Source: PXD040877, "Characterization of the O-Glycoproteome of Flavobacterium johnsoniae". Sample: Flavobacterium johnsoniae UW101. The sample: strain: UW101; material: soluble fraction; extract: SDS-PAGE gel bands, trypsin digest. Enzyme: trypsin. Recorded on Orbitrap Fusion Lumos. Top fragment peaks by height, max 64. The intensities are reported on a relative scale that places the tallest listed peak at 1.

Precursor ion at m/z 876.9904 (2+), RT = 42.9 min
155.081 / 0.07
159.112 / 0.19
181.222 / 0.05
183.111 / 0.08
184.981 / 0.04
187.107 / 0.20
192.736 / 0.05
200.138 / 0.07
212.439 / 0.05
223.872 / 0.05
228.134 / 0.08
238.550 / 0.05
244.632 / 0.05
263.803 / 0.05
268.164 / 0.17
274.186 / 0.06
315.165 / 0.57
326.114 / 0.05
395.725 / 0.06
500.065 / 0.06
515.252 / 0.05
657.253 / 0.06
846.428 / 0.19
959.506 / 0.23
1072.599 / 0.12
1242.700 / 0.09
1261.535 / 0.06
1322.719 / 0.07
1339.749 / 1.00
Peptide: SVQVPGLILSNLEEVR [99%]
PTMs: none
Formula: C77H133N21O25
Calculated mass: 1751.9781 Da
Precursor mass error: -6.8 ppm
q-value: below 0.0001
Protein match: Thioesterase superfamily protein (Fjoh_0067, A5FNW8)
Observed mass: 1751.966 Da
Order not shown by the fragments: S1-V2, G6-L7, S10-E14, V15-R16
Marked peaks: internal PG at 155.081, a2 at 159.112, b2 at 187.107, internal VQ-28 at 200.138, internal VQ at 228.134, internal PGL at 268.164, y2 at 274.186, b3 at 315.165, y7 at 846.428, y8 at 959.506, y9 at 1072.599, y11 at 1242.700, y12-17 at 1322.719, y12 at 1339.749